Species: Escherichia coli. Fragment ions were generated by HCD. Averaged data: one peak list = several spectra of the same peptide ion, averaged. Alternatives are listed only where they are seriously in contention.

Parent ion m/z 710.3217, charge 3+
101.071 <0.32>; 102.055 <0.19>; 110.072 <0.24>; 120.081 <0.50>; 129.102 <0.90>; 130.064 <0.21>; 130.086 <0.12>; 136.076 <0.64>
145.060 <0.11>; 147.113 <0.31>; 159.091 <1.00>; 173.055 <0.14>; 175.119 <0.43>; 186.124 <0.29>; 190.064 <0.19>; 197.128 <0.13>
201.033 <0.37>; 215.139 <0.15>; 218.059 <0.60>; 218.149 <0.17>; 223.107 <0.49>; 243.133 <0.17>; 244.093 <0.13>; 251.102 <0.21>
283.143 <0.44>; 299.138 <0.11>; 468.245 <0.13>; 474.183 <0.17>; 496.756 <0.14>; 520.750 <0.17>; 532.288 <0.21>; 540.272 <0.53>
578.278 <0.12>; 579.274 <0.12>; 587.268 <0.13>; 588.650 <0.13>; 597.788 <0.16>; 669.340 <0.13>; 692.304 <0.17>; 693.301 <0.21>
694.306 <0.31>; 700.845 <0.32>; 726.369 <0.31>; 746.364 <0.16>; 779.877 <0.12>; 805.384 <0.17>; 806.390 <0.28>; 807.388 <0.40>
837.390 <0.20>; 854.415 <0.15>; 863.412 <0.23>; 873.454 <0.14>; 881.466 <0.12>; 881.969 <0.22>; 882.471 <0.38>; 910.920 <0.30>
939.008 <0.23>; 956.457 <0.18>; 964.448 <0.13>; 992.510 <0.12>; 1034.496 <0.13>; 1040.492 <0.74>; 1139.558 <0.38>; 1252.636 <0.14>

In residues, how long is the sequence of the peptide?
18 residues long.

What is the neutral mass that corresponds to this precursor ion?
The value is 2127.943 Da, the product of (m/z − 1.00728) and 3.

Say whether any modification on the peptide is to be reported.
Yes (carbamidomethylation on C2).

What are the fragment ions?
y1 +K 147.113
y2 +A 218.149
y4 +WQ 532.288
y5 +H 669.340
y6 +G 726.369
y7 +Q 854.415
y9 +GE 1040.492
y9^2 520.750
y10 +V 1139.558
y11 +L 1252.636
y15^2 863.412
y16^2 +W 956.457
b2 +GC[Carbamidomethyl] 218.059
y1-H2O 129.102
y1-NH3 130.086
y7-NH3 837.390
y13-H2O^2 746.364
a2 190.064
internal-SEQE 474.183
Imm-Q 101.071
Imm-E 102.055
Imm-H 110.072
Imm-W 159.091

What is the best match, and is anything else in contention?
GC[Carbamidomethyl]WSEQELVGEQGHWQAK [confident, 99%]

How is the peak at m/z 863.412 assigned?
The m/z 863.412 peak is y15^2, meaning the last 15 residues (SEQELVGEQGHWQAK), charge 2+.

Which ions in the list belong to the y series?
y1, y2, y4, y5, y6, y7, y9, y10, y11, y15 and y16.